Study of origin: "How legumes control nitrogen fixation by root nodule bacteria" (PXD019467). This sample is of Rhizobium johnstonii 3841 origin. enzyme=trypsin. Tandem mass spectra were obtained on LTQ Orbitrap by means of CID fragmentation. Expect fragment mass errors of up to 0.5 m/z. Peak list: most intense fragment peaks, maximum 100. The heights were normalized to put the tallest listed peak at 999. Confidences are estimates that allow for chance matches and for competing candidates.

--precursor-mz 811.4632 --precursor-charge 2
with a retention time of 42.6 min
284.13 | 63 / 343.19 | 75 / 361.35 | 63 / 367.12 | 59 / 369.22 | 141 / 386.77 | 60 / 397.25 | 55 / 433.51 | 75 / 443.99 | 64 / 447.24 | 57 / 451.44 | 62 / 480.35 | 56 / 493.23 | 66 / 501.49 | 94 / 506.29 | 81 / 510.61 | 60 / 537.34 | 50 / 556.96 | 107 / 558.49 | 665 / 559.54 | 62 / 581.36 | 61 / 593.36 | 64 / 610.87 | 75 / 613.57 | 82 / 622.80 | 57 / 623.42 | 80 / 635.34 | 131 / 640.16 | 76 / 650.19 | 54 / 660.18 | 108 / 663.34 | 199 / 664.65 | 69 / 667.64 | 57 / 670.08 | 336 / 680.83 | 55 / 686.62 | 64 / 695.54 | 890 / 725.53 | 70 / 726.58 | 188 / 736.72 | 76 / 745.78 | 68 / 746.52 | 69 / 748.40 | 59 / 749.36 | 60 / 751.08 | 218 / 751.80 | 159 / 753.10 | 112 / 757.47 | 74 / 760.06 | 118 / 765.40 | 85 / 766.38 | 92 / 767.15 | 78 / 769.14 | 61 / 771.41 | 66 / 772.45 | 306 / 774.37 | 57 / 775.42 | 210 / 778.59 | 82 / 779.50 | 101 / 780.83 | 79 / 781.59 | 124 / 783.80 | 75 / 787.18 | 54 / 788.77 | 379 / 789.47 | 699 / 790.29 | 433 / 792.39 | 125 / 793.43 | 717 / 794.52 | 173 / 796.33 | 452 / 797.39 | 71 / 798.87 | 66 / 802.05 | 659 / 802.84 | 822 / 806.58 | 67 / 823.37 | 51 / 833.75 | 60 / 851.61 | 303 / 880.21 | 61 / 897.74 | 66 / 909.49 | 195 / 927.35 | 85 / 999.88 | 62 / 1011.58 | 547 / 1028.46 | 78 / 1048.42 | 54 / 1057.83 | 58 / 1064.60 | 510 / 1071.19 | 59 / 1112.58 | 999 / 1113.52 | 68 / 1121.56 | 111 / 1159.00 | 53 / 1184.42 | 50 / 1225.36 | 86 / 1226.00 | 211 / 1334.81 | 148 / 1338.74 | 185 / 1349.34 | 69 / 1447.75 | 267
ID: GLILLTC[+57.0215]GVHGNVIR
How sure: very high
Lower-ranked matches: none close
PTMs: carbamidomethylation on C7
Elemental formula: C71H124N22O19S
Calculated monoisotopic mass: 1620.9134 Da
Error: -0.9 ppm
Explained intensity: 44%
Organism: Rhizobium johnstonii
Neutral mass: 1620.912 Da
Fragment ions: b3 = 284.13 | y3-H2O or a4 = 369.22 | b4 = 397.25 | y4 = 501.49 | y9^2+ = 506.29 | b5 = 510.61 | y10^2+ = 556.96 | y5 = 558.49 | y5 13C = 559.54 | b6-H2O = 593.36 | y11^2+ = 613.57 | y12^2+ = 670.08 | y6 = 695.54 | y13^2+ = 726.58 | b7 = 771.41 | prec-H2O^2+ = 802.84 | y8 = 851.61 | b9-H2O = 909.49 | b9 = 927.35 | y9 = 1011.58 | b10 = 1064.60 | y10 = 1112.58 | y10 13C = 1113.52 | b11 = 1121.56 | b13 = 1334.81 | y12 = 1338.74 | b14 = 1447.75